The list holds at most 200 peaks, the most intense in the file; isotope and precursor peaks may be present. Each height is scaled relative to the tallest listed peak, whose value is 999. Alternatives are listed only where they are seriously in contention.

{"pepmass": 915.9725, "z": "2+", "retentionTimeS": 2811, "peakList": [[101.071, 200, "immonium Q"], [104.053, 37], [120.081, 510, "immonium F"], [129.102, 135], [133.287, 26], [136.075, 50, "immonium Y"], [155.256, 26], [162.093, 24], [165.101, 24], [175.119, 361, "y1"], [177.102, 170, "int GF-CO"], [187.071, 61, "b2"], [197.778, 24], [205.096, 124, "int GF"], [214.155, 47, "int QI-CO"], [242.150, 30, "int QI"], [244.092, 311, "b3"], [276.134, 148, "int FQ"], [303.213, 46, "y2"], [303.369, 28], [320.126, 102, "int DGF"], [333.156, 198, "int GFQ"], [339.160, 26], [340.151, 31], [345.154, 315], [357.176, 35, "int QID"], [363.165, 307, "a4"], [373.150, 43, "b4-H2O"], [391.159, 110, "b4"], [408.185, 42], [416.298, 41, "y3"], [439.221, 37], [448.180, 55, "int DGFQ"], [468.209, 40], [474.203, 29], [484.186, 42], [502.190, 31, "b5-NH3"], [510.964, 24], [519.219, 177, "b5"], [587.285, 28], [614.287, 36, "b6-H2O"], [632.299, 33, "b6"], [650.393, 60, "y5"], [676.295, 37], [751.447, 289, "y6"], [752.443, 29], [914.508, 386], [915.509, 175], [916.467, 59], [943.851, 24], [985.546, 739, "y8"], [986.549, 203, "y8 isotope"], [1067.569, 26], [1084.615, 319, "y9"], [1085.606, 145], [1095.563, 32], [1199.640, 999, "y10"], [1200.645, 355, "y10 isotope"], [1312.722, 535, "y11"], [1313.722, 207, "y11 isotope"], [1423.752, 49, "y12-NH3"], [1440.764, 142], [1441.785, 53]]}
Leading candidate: ADGFQIDVAYTSFLKR
Match confidence: 0.99
Modified residues: none
Chemical formula: C84H127N21O25
Mass error: -0.4 ppm
Matched intensity: 77%
Backbone bonds with an ion: 12 of 15
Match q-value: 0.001
Source protein: phosphoglycerate mutase (2,3-diphosphoglycerate-dependent) (PCOR1329_LOCUS19983, A0ABN9REB1)
Residues: 8-23
Order not fixed by the main ion series: A1-D2, A9-Y10, S12-F13

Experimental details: Source organism: Prorocentrum donghaiense. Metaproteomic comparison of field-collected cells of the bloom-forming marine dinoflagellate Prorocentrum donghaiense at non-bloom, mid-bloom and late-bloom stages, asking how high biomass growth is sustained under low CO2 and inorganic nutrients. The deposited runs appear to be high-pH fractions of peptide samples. Experimental condition: material: cells (field phytoplankton); setting: coastal sea, dinoflagellate bloom area; extract: tryptic peptides, high-pH reversed-phase fraction. Cleavage enzyme: trypsin. The peptide ions were fragmented by HCD; the mass spectrometer was Q Exactive HF.